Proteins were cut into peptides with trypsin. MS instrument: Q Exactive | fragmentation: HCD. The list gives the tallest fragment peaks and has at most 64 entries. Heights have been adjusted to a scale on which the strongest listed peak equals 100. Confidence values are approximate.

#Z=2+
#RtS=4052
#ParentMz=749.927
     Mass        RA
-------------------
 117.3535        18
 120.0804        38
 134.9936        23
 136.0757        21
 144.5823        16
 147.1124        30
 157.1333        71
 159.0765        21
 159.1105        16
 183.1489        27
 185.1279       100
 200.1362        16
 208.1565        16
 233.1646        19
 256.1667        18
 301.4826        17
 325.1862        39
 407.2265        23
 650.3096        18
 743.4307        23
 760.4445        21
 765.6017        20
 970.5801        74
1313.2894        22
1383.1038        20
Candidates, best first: {"LAASADPLNTVLSVK": "90%"}
Modified residues: none | Formula: C66H115N17O22 | Calculated monoisotopic mass: 1497.8403 Da | Order not fixed by the main ion series: L1-A2, S4-D6, P7-L8, N9-V14
Annotation:
| m/z | ion |
|---|---|
| 147.1124 | y1 |
| 157.1333 | a2 |
| 159.0765 | int(AS) |
| 185.1279 | b2 |
| 256.1667 | b3 |
| 325.1862 | b4-H2O |
| 743.4307 | y7-NH3 |
| 760.4445 | y7 |
| 970.5801 | y9 |